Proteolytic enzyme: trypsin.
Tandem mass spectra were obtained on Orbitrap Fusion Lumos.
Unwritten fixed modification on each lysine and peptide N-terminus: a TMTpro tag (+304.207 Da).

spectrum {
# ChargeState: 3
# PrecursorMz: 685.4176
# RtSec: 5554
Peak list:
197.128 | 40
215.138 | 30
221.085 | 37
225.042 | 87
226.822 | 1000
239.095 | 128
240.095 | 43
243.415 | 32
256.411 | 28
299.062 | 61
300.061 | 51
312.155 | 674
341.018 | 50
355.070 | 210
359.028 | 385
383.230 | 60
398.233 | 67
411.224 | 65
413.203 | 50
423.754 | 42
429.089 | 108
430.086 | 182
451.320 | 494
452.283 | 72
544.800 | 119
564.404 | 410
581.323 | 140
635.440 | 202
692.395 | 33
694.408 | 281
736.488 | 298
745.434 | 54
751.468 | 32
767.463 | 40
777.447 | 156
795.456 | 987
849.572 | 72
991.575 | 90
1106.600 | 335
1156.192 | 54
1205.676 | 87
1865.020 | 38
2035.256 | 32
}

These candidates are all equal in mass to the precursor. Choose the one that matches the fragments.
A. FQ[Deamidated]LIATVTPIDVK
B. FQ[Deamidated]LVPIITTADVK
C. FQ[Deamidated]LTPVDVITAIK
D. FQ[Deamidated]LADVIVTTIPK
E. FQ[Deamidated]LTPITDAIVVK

FQ[Deamidated]LTPVDVITAIK (C). How many b and y ions match? 4 for A, 4 for B, 12 for C, 4 for D and 5 for E.

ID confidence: very high, 99%
Labelled peaks:
197.128: int(PV)
215.138: int(LT)
312.155: int(PVD)
411.224: int(PVDV)
413.203: int(TPVD)
451.320: y1+
452.283: b1+
564.404: y2+
581.323: b2+
635.440: y3+
694.408: b3+
736.488: y4+
767.463: a4+
777.447: b4-H2O+
795.456: b4+
849.572: y5+
991.575: b6+
1106.600: b7+
1205.676: b8+